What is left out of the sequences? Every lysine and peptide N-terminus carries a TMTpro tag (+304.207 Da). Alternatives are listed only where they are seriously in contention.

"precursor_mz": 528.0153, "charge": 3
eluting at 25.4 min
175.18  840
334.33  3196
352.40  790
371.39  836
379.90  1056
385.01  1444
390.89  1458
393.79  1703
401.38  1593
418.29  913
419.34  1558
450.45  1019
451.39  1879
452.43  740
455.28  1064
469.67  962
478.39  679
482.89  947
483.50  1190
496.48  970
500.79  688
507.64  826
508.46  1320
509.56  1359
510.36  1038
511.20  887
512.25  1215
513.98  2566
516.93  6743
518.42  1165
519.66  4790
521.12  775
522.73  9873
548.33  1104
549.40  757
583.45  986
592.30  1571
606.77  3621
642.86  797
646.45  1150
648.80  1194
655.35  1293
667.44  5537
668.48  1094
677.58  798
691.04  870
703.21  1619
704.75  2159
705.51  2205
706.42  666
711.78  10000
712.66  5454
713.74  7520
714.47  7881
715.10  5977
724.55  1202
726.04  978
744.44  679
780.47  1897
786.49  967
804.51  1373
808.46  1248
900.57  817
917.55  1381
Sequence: IFTLKPVR (very likely, 85%)
Modified residues: only the fixed ones
Formula: C63[13C]14H130N14[15N]4O16
Monoisotopic mass: 1581.0263 Da
Error: -1.4 ppm
Matched intensity: 7%
Bonds covered: 4 of 7
Organism: Homo sapiens
Order not shown by the fragments: T3-K5, P6-V7
Labelled peaks: 606.77 (b5++); 704.75 (b7++); 509.56 (y6++); 418.29 (b1); 175.18 (y1); 371.39 (y3)

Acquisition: The sample was obtained from Homo sapiens. HEK293T cells were subjected to Torin1 treatment or withdrawal of single amino acids, and newly synthesized proteins were labelled with azidohomoalanine, enriched on streptavidin and quantified by TMTpro 16plex. Digested with trypsin. The measurements used Orbitrap Fusion Lumos as the mass spectrometer and CID for fragmentation. Fragments were measured at unit resolution, so match them within 0.5 m/z.